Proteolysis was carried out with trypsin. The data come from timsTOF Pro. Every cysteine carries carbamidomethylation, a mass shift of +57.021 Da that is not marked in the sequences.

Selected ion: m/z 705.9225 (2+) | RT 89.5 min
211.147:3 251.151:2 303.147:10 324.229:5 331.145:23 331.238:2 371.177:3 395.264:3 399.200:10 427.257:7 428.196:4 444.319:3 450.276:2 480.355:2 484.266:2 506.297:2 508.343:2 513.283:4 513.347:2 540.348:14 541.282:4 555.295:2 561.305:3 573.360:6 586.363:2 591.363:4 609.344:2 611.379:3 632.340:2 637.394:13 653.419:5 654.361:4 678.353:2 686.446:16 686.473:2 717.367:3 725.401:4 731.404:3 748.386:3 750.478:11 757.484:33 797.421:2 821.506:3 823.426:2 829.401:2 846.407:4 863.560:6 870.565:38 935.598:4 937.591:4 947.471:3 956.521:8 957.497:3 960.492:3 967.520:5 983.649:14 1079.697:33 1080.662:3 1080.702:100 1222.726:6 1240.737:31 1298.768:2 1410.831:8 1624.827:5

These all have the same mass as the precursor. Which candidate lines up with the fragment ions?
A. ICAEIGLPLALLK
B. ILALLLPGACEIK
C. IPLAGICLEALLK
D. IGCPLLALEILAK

Answer: D

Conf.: 99%
Peak annotations: 1080.702 y10 | 870.565 y8 | 757.484 y7 | 1240.737 y11 | 331.145 b3 | 686.446 y6 | 983.649 y9 | 637.394 int. PLLALE | 303.147 a3 | 1410.831 precursor | 427.257 int. LALE | 573.360 y5 | 1222.726 y11-18 | 324.229 int. PLL | 967.520 b9 | 513.283 a5 | 725.401 b7 | 428.196 b4 | 541.282 b5 | 654.361 b6 | 371.177 int. CPL | 444.319 y4 | 395.264 int. PLLA | 331.238 y3